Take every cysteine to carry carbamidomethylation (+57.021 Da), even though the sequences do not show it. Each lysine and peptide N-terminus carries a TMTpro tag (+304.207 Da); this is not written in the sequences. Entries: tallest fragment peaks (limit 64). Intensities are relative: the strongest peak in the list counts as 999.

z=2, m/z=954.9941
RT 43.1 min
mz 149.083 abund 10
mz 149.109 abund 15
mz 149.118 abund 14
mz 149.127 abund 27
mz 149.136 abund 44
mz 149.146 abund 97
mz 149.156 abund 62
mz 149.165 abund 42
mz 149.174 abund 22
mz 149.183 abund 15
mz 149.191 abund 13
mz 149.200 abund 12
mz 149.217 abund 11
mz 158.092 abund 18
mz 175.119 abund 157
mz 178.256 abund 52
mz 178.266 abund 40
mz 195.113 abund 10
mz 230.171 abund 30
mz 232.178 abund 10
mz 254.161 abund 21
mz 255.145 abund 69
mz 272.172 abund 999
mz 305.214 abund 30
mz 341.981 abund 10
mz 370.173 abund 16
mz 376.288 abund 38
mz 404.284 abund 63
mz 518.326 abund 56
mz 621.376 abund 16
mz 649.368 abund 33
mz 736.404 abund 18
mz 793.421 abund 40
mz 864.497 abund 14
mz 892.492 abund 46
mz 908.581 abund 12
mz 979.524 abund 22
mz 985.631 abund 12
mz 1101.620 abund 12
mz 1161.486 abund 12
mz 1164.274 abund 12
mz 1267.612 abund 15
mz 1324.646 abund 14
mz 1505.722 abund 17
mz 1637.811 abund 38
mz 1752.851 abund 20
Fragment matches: 272.172 y2 | 175.119 y1 | 255.145 y2-NH3 | 404.284 b1 | 518.326 b2 | 892.492 b6 | 793.421 b5 | 376.288 a1 | 1637.811 b14 | 649.368 b3 | 305.214 tag ion | 979.524 b7 | 254.161 y2-H2O | 736.404 b4 | 158.092 y1-NH3 | 1505.722 y15 | 370.173 y3-NH3 | 621.376 a3 | 1267.612 b10 | 864.497 a6 | 1324.646 b11
Proposed peptides: {"VNMSGVSSSNGVVDPR": 0.99}
PTMs: only the fixed ones
Chemical formula: C72[13C]7H134N22[15N]2O28S
Monoisotopic mass: 1907.9696 Da
Error: +2.1 ppm
Share of listed intensity explained: 74%
Bond coverage: 11 of 15
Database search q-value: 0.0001

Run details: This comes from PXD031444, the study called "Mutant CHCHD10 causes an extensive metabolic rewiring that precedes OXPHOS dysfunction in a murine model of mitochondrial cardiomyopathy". Sampled organism(s): Mus musculus. Conditions of this sample: material: heart. Proteolysis: trypsin. Mass spectrometer: Orbitrap Fusion Lumos. Fragmentation method: HCD.